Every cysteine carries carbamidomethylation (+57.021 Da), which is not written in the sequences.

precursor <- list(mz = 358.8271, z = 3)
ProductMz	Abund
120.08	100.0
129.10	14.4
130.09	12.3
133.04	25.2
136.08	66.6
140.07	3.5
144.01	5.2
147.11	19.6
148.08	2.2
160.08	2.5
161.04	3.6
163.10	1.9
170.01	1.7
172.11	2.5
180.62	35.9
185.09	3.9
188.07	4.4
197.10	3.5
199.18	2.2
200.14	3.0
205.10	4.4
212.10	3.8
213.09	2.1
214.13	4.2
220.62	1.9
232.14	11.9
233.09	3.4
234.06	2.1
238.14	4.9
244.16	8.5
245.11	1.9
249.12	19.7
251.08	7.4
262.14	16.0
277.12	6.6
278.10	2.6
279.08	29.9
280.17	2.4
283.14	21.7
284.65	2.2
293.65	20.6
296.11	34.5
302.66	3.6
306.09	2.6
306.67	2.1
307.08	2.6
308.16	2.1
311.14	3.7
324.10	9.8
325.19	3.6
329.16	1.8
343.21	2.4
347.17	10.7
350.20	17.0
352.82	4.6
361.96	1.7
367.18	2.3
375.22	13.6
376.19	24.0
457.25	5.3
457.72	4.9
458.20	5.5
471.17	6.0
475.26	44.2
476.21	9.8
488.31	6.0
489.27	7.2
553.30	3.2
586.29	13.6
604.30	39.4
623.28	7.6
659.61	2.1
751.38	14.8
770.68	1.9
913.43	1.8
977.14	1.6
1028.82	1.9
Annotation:
  147.11 y(1)+
  180.62 y(3)++
  475.26 y(4)+
  238.14 y(4)++
  604.30 y(5)+
  302.66 y(5)++
  751.38 y(6)+
  376.19 y(6)++
  457.72 y(7)++
  324.10 b(2)+
  471.17 b(3)+
  129.10 y(1)-H2O+
  130.09 y(1)-NH3+
  343.21 y(3)-NH3+
  172.11 y(3)-NH3++
  457.25 y(4)-H2O+
  586.29 y(5)-H2O+
  293.65 y(5)-H2O++
  367.18 y(6)-H2O++
  306.09 b(2)-H2O+
  133.04 a(1)+
  296.11 a(2)+
  352.82 parent-H2O+++
  214.13 int GR
  249.12 int FE-CO
  277.12 int FE
  283.14 int YF-CO
  311.14 int YF
  329.16 int DGR
  458.20 int EDGR
  120.08 F immonium
  136.08 Y immonium
Likeliest peptide: CYFEDGRK
Confidence: secure
Also possible: n/a
Modified residues: only the fixed ones | Chemical formula: C46H67N13O15S | Error: -0.5 ppm | Protein's organism: Trichoplusia ni | Measured neutral mass: 1073.459 Da | Order taken from the database: G6-R7

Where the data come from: Organism: Trichoplusia ni. The peptides result from digestion with trypsin. Spectra were recorded on Orbitrap Exploris 480 using HCD fragmentation.